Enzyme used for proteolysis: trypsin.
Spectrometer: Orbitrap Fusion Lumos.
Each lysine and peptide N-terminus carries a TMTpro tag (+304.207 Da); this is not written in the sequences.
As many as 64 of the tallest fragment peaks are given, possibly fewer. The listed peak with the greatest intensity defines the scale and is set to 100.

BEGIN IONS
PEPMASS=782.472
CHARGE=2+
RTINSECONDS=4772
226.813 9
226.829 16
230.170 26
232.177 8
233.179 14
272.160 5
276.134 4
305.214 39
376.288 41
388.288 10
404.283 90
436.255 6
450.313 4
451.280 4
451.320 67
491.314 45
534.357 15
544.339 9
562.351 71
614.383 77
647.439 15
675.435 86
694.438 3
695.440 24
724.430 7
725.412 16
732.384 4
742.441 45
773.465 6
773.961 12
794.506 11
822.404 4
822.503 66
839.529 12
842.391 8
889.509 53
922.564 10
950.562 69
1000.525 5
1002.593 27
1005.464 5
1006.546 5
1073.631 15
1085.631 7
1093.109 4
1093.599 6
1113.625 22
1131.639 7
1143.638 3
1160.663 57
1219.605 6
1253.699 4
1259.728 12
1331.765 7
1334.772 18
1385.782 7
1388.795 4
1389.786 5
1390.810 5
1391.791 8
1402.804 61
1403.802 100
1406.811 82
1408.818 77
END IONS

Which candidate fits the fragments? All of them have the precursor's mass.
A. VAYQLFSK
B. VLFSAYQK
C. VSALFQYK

C, VSALFQYK. Looking at matched b and y ions, we get 4 for A, 6 for B and 14 for C.

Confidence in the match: 99%
Fragment assignments:
internal SAL 272.160
internal FQ 276.134
intact tag 305.214
a1 376.288
b1 404.283
y1 451.320
b2 491.314
a3 534.357
b3-H2O 544.339
b3 562.351
y2 614.383
a4 647.439
b4 675.435
y3-H2O 724.430
y3-NH3 725.412
y3 742.441
parent-H2O++ 773.465
parent-NH3++ 773.961
a5 794.506
b5 822.503
y4 889.509
a6 922.564
b6 950.562
y5 1002.593
y6 1073.631
a7 1085.631
b7 1113.625
y7-NH3 1143.638
y7 1160.663